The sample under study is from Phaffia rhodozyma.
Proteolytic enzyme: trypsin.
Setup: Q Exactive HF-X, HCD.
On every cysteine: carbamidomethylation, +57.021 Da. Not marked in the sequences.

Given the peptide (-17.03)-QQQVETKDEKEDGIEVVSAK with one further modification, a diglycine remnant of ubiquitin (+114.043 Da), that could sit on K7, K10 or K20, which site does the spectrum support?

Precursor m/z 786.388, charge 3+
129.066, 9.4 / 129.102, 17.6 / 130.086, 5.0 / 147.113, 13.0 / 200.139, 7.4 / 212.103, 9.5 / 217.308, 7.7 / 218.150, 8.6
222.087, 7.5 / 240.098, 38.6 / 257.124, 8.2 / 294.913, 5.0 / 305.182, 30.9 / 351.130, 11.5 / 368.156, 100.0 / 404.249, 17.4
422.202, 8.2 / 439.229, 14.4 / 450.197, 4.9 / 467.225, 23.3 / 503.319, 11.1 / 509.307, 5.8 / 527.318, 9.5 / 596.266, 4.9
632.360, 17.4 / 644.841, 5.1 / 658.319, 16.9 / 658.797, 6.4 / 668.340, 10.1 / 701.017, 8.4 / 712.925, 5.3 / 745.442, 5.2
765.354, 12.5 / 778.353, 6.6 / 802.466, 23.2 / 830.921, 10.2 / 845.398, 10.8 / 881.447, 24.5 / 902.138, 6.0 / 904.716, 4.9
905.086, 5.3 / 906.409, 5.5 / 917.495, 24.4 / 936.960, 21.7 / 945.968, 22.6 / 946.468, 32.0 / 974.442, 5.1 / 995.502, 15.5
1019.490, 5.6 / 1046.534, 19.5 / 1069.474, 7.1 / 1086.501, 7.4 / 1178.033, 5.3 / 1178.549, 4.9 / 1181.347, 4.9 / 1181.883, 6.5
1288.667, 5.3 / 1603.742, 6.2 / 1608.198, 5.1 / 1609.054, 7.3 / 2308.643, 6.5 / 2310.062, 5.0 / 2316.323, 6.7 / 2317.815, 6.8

Putting the modification on K10 matches y11++ at 644.841, b9 at 1069.474 and y11 at 1288.667; putting it on K7 does not. The fragment evidence, y3 at 305.182, y8 at 802.466 and y9 at 917.495, agrees with K10 but not with K20. Modification site K10, peptide (-17.03)-QQQVETKDEK(+114.04)EDGIEVVSAK.

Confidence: 0.98
Fragment ions: 147.113 y1 | 218.150 y2 | 305.182 y3 | 404.249 y4 | 503.319 y5 | 632.360 y6 | 745.442 y7 | 802.466 y8 | 917.495 y9 | 1046.534 y10 | 1288.667 y11 | 644.841 y11++ | 830.921 y14++ | 881.447 y15++ | 945.968 y16++ | 995.502 y17++ | 240.098 b2 | 368.156 b3 | 467.225 b4 | 596.266 b5 | 1069.474 b9 | 778.353 b12++ | 129.102 y1-H2O | 130.086 y1-NH3 | 200.139 y2-H2O | 936.960 y16-H2O++ | 222.087 b2-H2O | 351.130 b3-NH3 | 450.197 b4-NH3 | 212.103 a2 | 439.229 a4 | 257.124 int QQ | 946.468 y16++ iso1